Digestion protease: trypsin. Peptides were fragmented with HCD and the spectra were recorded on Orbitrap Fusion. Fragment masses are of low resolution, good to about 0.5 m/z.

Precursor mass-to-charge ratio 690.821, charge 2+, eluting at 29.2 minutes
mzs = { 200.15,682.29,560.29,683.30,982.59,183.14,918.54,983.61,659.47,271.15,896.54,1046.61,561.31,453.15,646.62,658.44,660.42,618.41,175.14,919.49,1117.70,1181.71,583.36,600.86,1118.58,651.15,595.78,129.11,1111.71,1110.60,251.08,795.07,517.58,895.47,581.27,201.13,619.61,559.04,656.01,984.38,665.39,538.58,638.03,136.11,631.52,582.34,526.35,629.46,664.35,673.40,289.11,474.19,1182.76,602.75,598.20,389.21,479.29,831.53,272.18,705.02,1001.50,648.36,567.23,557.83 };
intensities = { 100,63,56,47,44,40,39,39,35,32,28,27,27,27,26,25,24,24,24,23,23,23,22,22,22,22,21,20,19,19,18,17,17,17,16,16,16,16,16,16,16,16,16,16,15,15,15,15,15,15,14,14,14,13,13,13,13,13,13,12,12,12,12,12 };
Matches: {"AQAQSNVTQM[Oxidation]MR": 0.65, "AQAQSNVTQMM[Oxidation]R": 0.30}
Peak labels for the first candidate:
- 200.15: b2
- 982.59: y8
- 183.14: b2-17
- 271.15: b3
- 453.15: y3
- 175.14: y1
- 1181.71: y10
- 583.36: b6-17
- 1110.60: y9
- 895.47: y7
- 581.27: y4
- 664.35: y5-18
- 289.11: y2-17
- 1182.76: y10 isotope